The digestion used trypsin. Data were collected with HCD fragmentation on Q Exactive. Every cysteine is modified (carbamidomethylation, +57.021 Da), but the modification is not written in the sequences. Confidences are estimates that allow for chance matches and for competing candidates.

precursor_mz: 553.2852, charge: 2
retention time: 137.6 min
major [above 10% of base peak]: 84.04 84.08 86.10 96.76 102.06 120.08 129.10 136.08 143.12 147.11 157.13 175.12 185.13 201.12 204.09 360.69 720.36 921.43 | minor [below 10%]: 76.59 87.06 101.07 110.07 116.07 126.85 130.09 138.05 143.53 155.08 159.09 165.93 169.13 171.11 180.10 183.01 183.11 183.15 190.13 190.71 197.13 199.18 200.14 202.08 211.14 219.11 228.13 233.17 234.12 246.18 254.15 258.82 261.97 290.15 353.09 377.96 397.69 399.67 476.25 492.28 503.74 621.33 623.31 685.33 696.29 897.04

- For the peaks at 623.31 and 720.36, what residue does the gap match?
  The residue matching the gap of 97.05 is proline (P), residue mass 97.05.

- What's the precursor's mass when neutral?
  Subtract 1.00728 from the m/z and multiply the result by 2: 1104.556 Da.

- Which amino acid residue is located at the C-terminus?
  Arginine (R)

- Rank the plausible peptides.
  * IASNPFSVDR 0.99

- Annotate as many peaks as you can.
  86.10 imm. L/I
120.08 imm. F
157.13 a2
720.36 y6
185.13 b2
175.12 y1
360.69 y6 2+
921.43 y8
202.08 SN internal
476.25 y4
290.15 y2
87.06 imm. N
623.31 y5
254.15 b3-H2O